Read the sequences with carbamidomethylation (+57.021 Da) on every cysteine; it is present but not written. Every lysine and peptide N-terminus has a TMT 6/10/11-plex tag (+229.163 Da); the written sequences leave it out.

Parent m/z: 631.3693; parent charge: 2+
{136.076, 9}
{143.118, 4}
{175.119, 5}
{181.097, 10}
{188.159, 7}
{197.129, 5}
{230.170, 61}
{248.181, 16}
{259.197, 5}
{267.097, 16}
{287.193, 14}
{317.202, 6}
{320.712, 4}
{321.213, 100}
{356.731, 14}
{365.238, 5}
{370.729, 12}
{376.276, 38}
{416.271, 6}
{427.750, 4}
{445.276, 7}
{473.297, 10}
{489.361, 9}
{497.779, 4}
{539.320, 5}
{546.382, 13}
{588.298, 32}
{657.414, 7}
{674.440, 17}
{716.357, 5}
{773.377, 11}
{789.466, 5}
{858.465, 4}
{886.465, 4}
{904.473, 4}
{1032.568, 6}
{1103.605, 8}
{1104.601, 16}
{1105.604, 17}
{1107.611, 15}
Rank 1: GWDQGLK
ID confidence: 0.99
Competing matches: none close
Mods: only the fixed ones | Molecular formula: C52[13C]8H94N12[15N]2O15 | Calculated monoisotopic mass: 1260.7232 Da | Precursor error: +0.7 ppm | Intensity explained: 43% | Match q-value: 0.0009 | Protein's organism: Homo sapiens | Order taken from the database: none
Peak assignments: {"230.170": "whole tag", "259.197": "a1", "287.193": "b1", "376.276": "y1", "445.276": "a2", "489.361": "y2", "546.382": "y3", "588.298": "b3", "657.414": "y4-NH3", "674.440": "y4", "716.357": "b4", "773.377": "b5", "789.466": "y5", "858.465": "a6", "886.465": "b6"}

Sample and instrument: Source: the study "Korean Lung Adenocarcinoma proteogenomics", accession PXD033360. Material from Homo sapiens was analysed. Sample details: material: lung tissue; clinical group: never-smoker lung adenocarcinoma without EGFR or ALK alteration; extract: tryptic peptides, high-pH reversed-phase fraction, global proteome; fraction: 5. Digested with trypsin. Mass spectrometer: Q Exactive. Fragmentation method: HCD.